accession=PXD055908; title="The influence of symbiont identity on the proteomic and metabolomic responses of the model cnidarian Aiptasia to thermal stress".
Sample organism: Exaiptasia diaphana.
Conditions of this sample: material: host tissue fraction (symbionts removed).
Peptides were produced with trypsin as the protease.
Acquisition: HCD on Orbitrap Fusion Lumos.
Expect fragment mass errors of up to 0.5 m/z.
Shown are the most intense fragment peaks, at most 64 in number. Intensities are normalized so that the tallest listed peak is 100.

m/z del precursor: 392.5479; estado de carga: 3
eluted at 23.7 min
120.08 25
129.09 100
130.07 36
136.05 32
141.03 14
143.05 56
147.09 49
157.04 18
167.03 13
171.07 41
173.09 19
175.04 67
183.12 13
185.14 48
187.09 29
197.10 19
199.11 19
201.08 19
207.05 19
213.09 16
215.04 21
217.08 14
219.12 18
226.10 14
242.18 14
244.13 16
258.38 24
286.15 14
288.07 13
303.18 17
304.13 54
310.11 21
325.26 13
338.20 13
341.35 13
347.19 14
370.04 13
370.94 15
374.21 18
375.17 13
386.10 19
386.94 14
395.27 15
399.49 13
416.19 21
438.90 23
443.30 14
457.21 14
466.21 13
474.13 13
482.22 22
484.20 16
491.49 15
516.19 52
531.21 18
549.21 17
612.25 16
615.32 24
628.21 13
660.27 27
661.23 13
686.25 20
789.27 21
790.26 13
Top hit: VLSSEEDLKR
How sure: 99%
Molecular formula: C49H86N14O19
Share of listed intensity explained: 28%
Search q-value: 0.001
Protein: Dynactin subunit 3 (A0A913Y725)
Protein's organism: Exaiptasia diaphana
Observed mass: 1174.622 Da
Residues the ladder does not order: V1-L2
Fragment ions: y1-H2O (157.04), y1 (175.04), a2 (185.14), b2 (213.09), y2-NH3 (286.15), y2 (303.18), y6 2+ (395.27), y3 (416.19), y7 2+ (438.90), y8 2+ (482.22), b5 (516.19), y4 (531.21), y5 (660.27), y5 iso1 (661.23), y6 (789.27), y6 iso1 (790.26)